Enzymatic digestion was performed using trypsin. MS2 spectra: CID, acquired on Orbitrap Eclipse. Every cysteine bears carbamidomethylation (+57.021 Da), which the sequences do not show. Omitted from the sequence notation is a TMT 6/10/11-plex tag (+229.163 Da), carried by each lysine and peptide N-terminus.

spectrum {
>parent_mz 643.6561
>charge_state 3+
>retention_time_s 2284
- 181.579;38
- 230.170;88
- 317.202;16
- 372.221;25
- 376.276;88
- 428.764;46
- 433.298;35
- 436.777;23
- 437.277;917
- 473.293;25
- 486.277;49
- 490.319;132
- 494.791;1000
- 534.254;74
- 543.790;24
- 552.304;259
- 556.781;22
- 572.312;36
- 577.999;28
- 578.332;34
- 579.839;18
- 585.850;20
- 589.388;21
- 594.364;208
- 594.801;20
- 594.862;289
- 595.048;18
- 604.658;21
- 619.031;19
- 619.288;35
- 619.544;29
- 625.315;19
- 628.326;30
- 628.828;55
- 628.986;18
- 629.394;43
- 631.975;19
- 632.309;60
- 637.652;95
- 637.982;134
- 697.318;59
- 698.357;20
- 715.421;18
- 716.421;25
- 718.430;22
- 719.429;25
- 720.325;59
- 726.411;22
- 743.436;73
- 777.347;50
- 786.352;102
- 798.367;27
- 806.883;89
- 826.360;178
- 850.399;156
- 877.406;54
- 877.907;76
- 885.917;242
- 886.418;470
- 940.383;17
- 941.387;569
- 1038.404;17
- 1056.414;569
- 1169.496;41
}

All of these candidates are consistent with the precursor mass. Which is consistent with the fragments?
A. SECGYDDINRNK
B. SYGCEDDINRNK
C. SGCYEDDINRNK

Choose C, SGCYEDDINRNK. Matched b and y ions per candidate: 13 for A, 14 for B and 16 for C.

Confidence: 99%
Peak labels: 230.170 intact tag, 317.202 b1, 372.221 y4-NH3²⁺, 376.276 y1, 428.764 y5-NH3²⁺, 437.277 y5²⁺, 473.293 y2-NH3, 486.277 y6-NH3²⁺, 490.319 y2, 494.791 y6²⁺, 534.254 b3, 543.790 y7-NH3²⁺, 552.304 y7²⁺, 629.394 y3-NH3, 637.652 prec-H2O³⁺, 637.982 prec-NH3³⁺, 697.318 b4, 698.357 y9²⁺, 720.325 b10²⁺, 743.436 y4-NH3, 777.347 b11²⁺, 798.367 y11-NH3²⁺, 806.883 y11²⁺, 826.360 b5, 941.387 b6, 1038.404 b7-H2O, 1056.414 b7, 1169.496 b8